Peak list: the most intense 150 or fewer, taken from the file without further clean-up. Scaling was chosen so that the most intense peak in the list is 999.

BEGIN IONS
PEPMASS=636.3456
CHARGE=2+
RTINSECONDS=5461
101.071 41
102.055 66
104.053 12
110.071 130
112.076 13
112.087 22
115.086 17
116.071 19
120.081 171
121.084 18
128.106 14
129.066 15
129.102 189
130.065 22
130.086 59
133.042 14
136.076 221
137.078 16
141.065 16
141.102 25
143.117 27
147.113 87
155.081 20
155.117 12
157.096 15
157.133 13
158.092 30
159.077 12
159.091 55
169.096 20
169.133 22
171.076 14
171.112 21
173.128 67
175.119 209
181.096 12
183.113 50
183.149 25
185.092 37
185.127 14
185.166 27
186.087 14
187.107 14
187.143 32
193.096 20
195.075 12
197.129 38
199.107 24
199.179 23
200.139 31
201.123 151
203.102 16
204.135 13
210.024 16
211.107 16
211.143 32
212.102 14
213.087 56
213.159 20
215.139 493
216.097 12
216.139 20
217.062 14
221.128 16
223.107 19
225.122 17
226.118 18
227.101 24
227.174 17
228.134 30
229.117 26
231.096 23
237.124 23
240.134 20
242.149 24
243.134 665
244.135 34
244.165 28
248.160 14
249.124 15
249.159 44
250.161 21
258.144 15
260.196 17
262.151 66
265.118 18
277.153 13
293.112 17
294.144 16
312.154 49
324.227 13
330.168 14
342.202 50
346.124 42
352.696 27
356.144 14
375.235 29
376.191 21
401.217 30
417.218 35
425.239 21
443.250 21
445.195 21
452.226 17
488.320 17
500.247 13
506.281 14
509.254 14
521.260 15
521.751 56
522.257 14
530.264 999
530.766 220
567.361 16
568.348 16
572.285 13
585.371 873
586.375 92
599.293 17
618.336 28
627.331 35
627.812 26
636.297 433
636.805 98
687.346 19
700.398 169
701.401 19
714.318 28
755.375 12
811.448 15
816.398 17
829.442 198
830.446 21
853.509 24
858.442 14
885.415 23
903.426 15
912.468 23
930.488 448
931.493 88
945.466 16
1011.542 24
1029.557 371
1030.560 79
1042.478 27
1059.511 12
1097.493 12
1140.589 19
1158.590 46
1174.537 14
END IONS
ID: LEVTEDPLLSR
Estimated confidence: 0.99
Modifications: none | Elemental formula: C55H94N14O20 | Matched intensity: 52% | Cleavages seen: 10 of 10 | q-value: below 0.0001 | Protein: Matrix remodeling-associated protein 8 (Mxra8, Q9DBV4) | Taxon: Mus musculus | Measured neutral mass: 1270.677 Da
What each peak is: 102.06 is imm. E; 112.09 is imm. R-17; 158.09 is y1-17; 173.13 is internal VT-28; 175.12 is y1; 183.11 is internal VT-18; 183.15 is internal PL-28; 185.09 is internal DP-28; 199.18 is internal LL-28; 201.12 is internal VT; 203.10 is internal TE-28; 211.11 is internal EV-18; 211.14 is internal PL; 213.09 is internal DP; 215.14 is a2; 225.12 is b2-18; 227.17 is internal LL; 229.12 is internal EV; 231.10 is internal TE; 243.13 is b2; 244.14 is b2 isotope; 262.15 is y2; 312.15 is internal EVT-18; 324.23 is internal PLL; 330.17 is internal EVT; 342.20 is b3; 346.12 is internal TED; 375.24 is y3; 425.24 is b4-18; 443.25 is b4; 445.20 is internal VTED; 488.32 is y4; 506.28 is y9-18^2+; 567.36 is y5-18; 568.35 is y5-17; 585.37 is y5; 586.38 is y5 isotope; 700.40 is y6; 701.40 is y6 isotope; 829.44 is y7; 830.45 is y7 isotope; 930.49 is y8; 931.49 is y8 isotope; 1011.54 is y9-18; 1029.56 is y9; 1030.56 is y9 isotope; 1140.59 is y10-18; 1158.59 is y10

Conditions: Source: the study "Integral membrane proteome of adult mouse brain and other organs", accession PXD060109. Sample species: Mus musculus. For digestion, trypsin was used.